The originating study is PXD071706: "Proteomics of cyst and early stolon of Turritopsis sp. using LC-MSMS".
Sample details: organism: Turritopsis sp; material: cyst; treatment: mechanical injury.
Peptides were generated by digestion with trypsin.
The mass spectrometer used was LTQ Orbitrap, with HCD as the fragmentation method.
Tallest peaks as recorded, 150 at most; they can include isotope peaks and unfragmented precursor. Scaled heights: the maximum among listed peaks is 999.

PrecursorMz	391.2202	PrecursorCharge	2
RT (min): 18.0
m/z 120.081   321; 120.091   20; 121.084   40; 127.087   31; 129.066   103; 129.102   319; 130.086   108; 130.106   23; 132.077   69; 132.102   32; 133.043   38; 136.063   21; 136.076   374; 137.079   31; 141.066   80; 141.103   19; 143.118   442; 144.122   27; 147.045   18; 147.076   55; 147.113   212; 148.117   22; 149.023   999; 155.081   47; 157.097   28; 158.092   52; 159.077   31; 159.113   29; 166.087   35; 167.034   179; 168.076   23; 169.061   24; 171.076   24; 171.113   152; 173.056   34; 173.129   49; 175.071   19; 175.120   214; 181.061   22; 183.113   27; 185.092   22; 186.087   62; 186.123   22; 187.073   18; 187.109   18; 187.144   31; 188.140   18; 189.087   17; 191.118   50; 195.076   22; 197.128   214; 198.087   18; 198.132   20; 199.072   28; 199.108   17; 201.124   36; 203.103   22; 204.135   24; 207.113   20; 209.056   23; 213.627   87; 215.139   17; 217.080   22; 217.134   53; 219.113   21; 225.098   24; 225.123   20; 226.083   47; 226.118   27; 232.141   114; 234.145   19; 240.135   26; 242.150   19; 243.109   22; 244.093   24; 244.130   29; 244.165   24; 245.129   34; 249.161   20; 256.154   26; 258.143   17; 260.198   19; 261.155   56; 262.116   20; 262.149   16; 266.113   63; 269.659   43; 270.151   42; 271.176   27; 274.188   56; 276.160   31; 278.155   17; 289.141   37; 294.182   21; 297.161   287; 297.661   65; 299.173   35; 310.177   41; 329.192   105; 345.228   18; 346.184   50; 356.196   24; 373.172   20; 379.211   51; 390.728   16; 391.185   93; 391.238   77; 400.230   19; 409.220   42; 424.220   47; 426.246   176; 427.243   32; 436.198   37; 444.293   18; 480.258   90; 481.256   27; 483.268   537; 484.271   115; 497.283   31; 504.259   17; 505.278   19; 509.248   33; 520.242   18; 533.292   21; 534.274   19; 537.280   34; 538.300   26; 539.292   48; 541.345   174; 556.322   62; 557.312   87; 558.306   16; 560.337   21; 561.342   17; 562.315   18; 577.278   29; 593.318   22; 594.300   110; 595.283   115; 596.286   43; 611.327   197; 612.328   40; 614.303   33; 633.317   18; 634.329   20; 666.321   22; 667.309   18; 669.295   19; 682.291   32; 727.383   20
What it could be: {"GLQGPPGR": "99%"}
Modified residues: none | Molecular formula: C33H56N12O10 | Mass error: +2.1 ppm | Explained intensity: 26% | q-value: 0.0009 | Order not shown by the fragments: G1-L2
Labelled peaks:
y1 175.120
y2 232.141
y3 329.192
y4 426.246
y4++ 213.627
y5 483.268
y6 611.327
b2 171.113
b3 299.173
b4 356.196
y1-NH3 158.092
y4-NH3 409.220
y6-NH3 594.300
a2 143.118
a3 271.176
a2 iso1 144.122
y5 iso1 484.271
y6 iso1 612.328